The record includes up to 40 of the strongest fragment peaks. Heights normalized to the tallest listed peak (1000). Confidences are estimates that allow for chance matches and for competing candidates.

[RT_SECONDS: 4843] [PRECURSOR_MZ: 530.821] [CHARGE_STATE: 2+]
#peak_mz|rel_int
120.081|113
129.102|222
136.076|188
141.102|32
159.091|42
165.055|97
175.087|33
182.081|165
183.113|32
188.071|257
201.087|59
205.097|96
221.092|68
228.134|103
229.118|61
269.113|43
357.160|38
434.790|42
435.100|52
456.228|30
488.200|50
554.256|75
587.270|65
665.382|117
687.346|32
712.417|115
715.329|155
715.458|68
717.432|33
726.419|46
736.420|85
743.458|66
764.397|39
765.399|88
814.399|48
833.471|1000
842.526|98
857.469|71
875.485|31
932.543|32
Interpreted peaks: y7 at 833.471, y5 at 665.382, imm F at 120.081, y6 at 736.420, y8 at 932.543
Proposed sequence: KVPAFVRMI
Estimated confidence: firm
Chemical formula: C50H85N13O10S
Bond coverage: 4 of 8
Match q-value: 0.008
Protein's organism: Homo sapiens
Residues whose order the peaks leave open: F5-I9

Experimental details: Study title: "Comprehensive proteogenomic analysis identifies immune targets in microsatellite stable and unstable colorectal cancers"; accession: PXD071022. Biological source: Homo sapiens. Sample conditions: material: primary tumor tissue (colon); clinical group: colorectal adenocarcinoma; extract: HLA class I peptides (W6/32 immunoprecipitation). The spectra come from peptides that were not subjected to protease digestion. MS used: Orbitrap Ascend.